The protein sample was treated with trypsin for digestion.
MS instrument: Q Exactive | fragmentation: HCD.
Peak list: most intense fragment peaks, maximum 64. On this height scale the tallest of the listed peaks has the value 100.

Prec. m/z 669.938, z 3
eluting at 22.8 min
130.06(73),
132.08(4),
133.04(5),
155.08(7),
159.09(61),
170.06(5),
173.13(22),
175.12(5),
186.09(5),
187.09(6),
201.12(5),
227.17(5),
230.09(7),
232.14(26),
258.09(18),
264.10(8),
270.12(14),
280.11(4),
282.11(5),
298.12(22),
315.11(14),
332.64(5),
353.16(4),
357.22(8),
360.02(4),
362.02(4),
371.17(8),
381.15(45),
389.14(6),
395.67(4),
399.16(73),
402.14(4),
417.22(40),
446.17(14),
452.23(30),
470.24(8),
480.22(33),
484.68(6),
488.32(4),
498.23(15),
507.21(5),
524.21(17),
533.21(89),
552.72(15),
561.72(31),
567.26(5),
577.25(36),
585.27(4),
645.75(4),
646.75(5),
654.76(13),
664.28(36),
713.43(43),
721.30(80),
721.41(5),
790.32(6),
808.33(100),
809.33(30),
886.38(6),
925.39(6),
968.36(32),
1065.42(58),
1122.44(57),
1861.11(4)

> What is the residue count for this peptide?
It contains 18 residues.

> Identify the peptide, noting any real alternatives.
[Gln->pyro-Glu]-QWTVSDWGPC[Carbamidomethyl]SGSC[Carbamidomethyl]GQGR, confident

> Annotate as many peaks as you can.
imm C(cam) at 133.04, int(GP) at 155.08, imm W at 159.09, int(TV-CO) at 173.13, y1 at 175.12, int(GQ) at 186.09, int(TV) at 201.12, int(PC[Carbamidomethyl]-CO) at 230.09, y2 at 232.14, int(PC[Carbamidomethyl]) at 258.09, a2 at 270.12, b2-H2O at 280.11, b2 at 298.12, int(GPC[Carbamidomethyl]) at 315.11, y6++ at 332.64, a3 at 371.17, b3-H2O at 381.15, int(SDW) at 389.14, y8-H2O++ at 395.67, b3 at 399.16, int(GPC[Carbamidomethyl]S) at 402.14, y4 at 417.22, int(SDWG) at 446.17, b4-H2O at 480.22, y9++ at 484.68, b4 at 498.23, y10-H2O++ at 524.21, y10++ at 533.21, y11-H2O++ at 552.72, y11++ at 561.72, b5-H2O at 567.26, y5 at 577.25, b5 at 585.27, y12-H2O++ at 645.75, y12++ at 654.76, y6 at 664.28, y7 at 721.30, y8-H2O at 790.32, y8 at 808.33, b7 at 886.38, b8-H2O at 925.39, y9 at 968.36, y10 at 1065.42, y11 at 1122.44

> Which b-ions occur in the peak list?
b2, b3, b4, b5 and b7.

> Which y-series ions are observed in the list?
y1, y2, y4, y5, y6, y7, y8, y9, y10, y11 and y12.